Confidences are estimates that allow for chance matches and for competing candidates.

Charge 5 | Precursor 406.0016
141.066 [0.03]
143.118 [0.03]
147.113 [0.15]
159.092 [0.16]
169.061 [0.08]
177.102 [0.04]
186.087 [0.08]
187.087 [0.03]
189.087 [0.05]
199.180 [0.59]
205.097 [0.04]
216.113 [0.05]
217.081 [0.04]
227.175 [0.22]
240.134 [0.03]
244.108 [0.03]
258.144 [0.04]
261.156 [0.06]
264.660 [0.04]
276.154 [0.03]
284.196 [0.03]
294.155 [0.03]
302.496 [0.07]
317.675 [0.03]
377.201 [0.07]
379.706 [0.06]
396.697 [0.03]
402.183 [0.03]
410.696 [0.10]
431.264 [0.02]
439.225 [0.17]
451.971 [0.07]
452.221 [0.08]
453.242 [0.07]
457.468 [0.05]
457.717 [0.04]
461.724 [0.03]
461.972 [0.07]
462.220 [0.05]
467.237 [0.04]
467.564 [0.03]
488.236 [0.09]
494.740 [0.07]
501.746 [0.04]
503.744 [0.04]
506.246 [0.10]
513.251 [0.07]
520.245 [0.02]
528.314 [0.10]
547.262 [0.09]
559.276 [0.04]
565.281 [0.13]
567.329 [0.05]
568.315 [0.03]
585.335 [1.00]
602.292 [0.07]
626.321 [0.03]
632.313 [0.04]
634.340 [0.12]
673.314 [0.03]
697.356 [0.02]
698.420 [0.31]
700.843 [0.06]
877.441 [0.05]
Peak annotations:
147.113 → y1 +K
276.154 → y2 +E
377.201 → y3 +T
506.246 → y4 +E
634.340 → y5 +K
317.675 → y5(2+)
877.441 → y7 +GW
439.225 → y7(2+)
503.744 → y8(2+) +E
547.262 → y9(2+) +S
632.313 → y11(2+) +GL
700.843 → y12(2+) +H
467.564 → y12(3+)
513.251 → y13(3+) +H
565.281 → y15(3+) +GV
205.097 → b2 +FG
410.696 → b8(2+)
467.237 → b9(2+) +L
258.144 → y2-H2O
488.236 → y4-H2O
494.740 → y8-H2O(2+)
187.087 → b2-H2O
402.183 → b8-NH3(2+)
501.746 → b10-H2O(2+)
177.102 → a2
294.155 → int(GVH)
159.092 → immonium W
Leading candidate: FGQGVHHGLSEGWKETEK
Confidence: 0.99
PTMs: none
Molecular formula: C90H132N26O28
Calculated mass: 2024.9704 Da
Share of listed intensity explained: 34%
Backbone bonds with an ion: 14 of 17
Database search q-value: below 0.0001
Species: Homo sapiens
Probably mixed in: ILGPGLNK (2+, m/z 406.26): b2 227.175, y2 261.156, b3 284.196, y5 528.314, y6 585.335, y7 698.420

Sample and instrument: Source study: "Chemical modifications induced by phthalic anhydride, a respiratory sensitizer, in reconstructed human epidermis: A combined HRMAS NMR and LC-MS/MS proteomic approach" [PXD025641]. Sample organism: Homo sapiens. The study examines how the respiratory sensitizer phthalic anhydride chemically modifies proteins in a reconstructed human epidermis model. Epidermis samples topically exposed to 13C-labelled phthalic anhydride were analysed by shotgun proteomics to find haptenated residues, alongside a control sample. Sample details: material: reconstructed human epidermis. The sample was digested using trypsin. Spectra from Q Exactive HF.